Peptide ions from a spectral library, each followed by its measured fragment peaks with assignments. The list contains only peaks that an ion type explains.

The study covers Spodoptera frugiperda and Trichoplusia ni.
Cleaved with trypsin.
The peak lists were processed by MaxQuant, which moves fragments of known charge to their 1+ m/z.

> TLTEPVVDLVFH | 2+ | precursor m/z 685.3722
110.072 11 imm H
120.081 13 imm F
156.077 34 y_1
187.144 100 a_2
197.129 24 b_2-H2O
201.124 5 internal DL-CO
203.102 10 internal TE-CO
213.087 7 internal TE-H2O
215.139 40 b_2
229.118 10 internal DL
231.097 12 internal TE
285.135 6 y_2-H2O
296.197 13 internal PVV
298.176 21 b_3-H2O
303.145 28 y_2
316.186 10 b_3
326.171 6 internal EPV
328.186 10 internal VDL
402.213 8 y_3
411.224 23 internal PVVD
425.239 5 internal EPVV
515.298 7 y_4
524.309 20 internal PVVDL
623.379 10 internal PVVDLV
630.324 9 y_5
729.392 14 y_6
925.516 30 y_8
Assignment confidence: 99%

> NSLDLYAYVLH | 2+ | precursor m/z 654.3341
110.072 40 imm H
136.076 86 imm Y
156.077 100 y_1
173.129 34 internal SL-CO
174.087 42 a_2
184.072 12 b_2-H2O
201.123 29 internal SL
202.082 44 b_2
229.118 15 internal LD
235.108 14 internal YA
251.150 12 y_2-H2O
269.161 56 y_2
297.155 13 b_3-H2O
298.139 15 b_3-NH3
315.166 17 b_3
334.175 16 internal AYV
368.228 14 y_3
392.182 14 internal DLY
398.170 17 internal YAY
463.218 19 internal DLYA
531.291 12 y_4
Assignment confidence: 99%

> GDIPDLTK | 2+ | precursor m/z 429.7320
129.102 13 y_1-H2O
130.086 7 y_1-NH3
145.061 7 a_2
147.112 16 y_1
173.055 12 b_2
185.092 5 internal PD-CO
201.123 7 internal DI-CO
213.086 45 internal PD
215.139 4 internal LT
229.117 3 internal DI
230.149 6 y_2-H2O
248.160 22 y_2
326.170 29 internal DIP
343.235 3 y_3-H2O
361.244 24 y_3
427.218 13 internal PDLT
476.271 14 y_4
555.312 8 y_5-H2O
573.323 100 y_5
686.406 6 y_6
Assignment confidence: 99%

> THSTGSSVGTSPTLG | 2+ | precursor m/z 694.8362
110.072 100 imm H
171.113 56 y_2-H2O
181.097 78 internal PT-H2O
189.123 54 y_2
199.108 91 internal PT
215.139 23 internal TL
239.114 79 b_2
326.145 23 b_3
387.224 86 y_4
571.248 23 b_6
640.269 32 b_7-H2O
658.280 33 b_7
757.349 36 b_8
814.368 32 b_9
897.407 34 b_10-H2O
915.414 30 b_10
984.437 85 b_11-H2O
1002.451 40 b_11
1182.542 30 b_13-H2O
Assignment confidence: 99%